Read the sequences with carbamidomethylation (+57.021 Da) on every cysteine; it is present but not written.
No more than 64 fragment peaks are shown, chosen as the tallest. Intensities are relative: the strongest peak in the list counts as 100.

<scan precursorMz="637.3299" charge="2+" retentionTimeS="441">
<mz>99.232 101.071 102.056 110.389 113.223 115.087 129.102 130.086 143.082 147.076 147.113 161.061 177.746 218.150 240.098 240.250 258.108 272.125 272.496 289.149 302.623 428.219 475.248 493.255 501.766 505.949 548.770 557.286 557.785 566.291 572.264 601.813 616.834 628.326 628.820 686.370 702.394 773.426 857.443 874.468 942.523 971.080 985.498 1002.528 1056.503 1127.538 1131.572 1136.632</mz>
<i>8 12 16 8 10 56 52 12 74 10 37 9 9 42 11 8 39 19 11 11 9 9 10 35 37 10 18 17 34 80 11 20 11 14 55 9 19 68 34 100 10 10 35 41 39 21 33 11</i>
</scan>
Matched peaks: 147.113: y(1), 218.150: y(2), 475.248: y(4), 702.394: y(6), 773.426: y(7), 874.468: y(8), 1002.528: y(9), 501.766: y(9)²⁺, 1131.572: y(10), 566.291: y(10)²⁺, 601.813: y(11)²⁺, 143.082: b(2), 272.125: b(3), 572.264: b(6), 1056.503: b(10), 1127.538: b(11), 129.102: y(1)-H2O, 130.086: y(1)-NH3, 857.443: y(8)-NH3, 985.498: y(9)-NH3, 493.255: y(9)-NH3²⁺, 557.286: y(10)-H2O²⁺, 557.785: y(10)-NH3²⁺, 115.087: a(2), 628.326: parent-H2O²⁺, 628.820: parent-NH3²⁺, 240.098: internal-EQ-H2O, 258.108: internal-EQ, 101.071: imm(Q), 102.056: imm(E)
Ranking:
  AAEQTAAREQAK [near certain]
Modified residues: none
Mass error: +2.4 ppm
Matched intensity: 86%
Backbone bonds with an ion: 9 of 11
Species: Homo sapiens
Measured neutral mass: 1272.645 Da

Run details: The sample originates from Homo sapiens. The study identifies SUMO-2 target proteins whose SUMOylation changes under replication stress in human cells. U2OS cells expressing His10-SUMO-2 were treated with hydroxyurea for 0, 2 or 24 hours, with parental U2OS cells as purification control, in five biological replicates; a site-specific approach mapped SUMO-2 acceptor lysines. The sample: strain: U2OS; treatment: hydroxyurea; time: 24 h; extract: His10-SUMO-2 conjugate purification (denaturing). The proteins were cleaved with trypsin. Acquired with HCD fragmentation.